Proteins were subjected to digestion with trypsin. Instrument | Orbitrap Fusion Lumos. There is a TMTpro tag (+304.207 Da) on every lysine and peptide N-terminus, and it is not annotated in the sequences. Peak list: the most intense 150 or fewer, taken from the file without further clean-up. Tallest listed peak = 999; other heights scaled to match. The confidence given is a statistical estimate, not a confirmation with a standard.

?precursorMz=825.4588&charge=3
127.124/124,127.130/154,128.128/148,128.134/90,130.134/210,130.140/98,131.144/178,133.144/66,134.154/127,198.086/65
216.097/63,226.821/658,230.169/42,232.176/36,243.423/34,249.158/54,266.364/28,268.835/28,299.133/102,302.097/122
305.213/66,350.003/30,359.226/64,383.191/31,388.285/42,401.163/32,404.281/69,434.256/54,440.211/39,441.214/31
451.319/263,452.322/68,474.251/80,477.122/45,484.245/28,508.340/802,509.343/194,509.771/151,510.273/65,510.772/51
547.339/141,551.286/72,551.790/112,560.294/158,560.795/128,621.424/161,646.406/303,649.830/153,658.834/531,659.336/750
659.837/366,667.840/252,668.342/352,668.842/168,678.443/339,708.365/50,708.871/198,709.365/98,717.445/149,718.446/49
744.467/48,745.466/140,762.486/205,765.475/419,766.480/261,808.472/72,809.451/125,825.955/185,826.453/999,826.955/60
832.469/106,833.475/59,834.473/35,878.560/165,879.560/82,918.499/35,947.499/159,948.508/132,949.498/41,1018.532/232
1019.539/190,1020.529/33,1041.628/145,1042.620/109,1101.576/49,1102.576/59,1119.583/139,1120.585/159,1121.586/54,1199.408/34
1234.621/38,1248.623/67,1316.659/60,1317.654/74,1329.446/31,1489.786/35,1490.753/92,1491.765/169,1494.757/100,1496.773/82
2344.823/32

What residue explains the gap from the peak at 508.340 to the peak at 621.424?
The gap equals 113.084 and corresponds to leucine or isoleucine (L/I), which has a residue mass of 113.084.

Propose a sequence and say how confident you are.
ELVADDATNTVYISGIGK
How sure: 0.99

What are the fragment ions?
reporter ion at 127.124, reporter ion at 127.130, reporter ion at 128.128, reporter ion at 128.134, reporter ion at 130.134, reporter ion at 130.140, reporter ion at 131.144, reporter ion at 133.144, reporter ion at 134.154, ADD internal at 302.097, tag ion at 305.213, VADD internal at 401.163, b1 at 434.256, y1 at 451.319, y1+i at 452.322, y2 at 508.340, y2+i at 509.343, b2 at 547.339, y3 at 621.424, b3 at 646.406, y4 at 678.443, b4 at 717.445, b4+i at 718.446, y5 at 765.475, y5+i at 766.480, b5 at 832.469, b5+i at 833.475, b5+2i at 834.473, y6 at 878.560, y6+i at 879.560, b6 at 947.499, b6+i at 948.508, b7 at 1018.532, b7+i at 1019.539, y7 at 1041.628, b8-H2O at 1101.576, b8-H2O+i at 1102.576, b8 at 1119.583, b8+i at 1120.585, b8+2i at 1121.586, b10-H2O at 1316.659, b10-NH3 at 1317.654

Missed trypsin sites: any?
The peptide contains none.

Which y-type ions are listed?
y1, y2, y3, y4, y5, y6 and y7.

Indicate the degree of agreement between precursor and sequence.
Computed m/z 825.4593, giving -0.6 ppm error.

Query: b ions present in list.
b1, b2, b3, b4, b5, b6, b7 and b8.